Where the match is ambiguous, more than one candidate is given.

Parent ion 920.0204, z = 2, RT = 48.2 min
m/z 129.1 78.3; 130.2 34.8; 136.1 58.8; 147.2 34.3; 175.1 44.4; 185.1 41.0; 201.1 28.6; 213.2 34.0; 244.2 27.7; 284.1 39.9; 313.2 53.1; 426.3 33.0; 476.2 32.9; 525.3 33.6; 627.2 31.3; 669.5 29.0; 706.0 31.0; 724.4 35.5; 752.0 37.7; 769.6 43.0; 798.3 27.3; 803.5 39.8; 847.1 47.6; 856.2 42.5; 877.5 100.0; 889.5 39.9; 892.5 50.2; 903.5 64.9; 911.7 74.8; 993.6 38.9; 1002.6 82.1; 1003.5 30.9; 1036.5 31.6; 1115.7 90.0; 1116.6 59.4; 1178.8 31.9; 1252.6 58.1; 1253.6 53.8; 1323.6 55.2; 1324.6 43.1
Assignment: TTVTLAHLLAAREDLSK [0.98]
Elemental formula: C80H139N23O26
Monoisotopic mass: 1838.0262 Da
Precursor mass error: +0.0 ppm
Explained intensity: 49%
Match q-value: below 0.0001
Protein match: Protein FAM98B (Fam98b, Q80VD1)
Taxon: Mus musculus
Neutral mass: 1838.026 Da
Order taken from the database: T1-V3, T4-L5, A10-S16
Marked peaks: y1-H2O (129.1), y1 (147.2), a2 (175.1), b2-H2O (185.1), b3-H2O (284.1), y11 2+ (627.2), b7 (724.4), y14 2+ (769.6), b16 2+ (847.1), y8 (889.5), y9 (1002.6), y9 M+1 (1003.5), y10 (1115.7), y10 M+1 (1116.6), y11 (1252.6), y11 M+1 (1253.6), y12 (1323.6), y12 M+1 (1324.6)

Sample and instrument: The biological material was derived from Mus musculus. Sample conditions: strain: Swiss; material: embryonic cerebral cortex lysate; time: embryonic day 13.5; extract: Strep-Tactin pull-down, on-bead tryptic digest. Digest: trypsin. The measurements used Orbitrap Fusion as the mass spectrometer and HCD for fragmentation. MS2 resolution: low (0.5 m/z tolerance).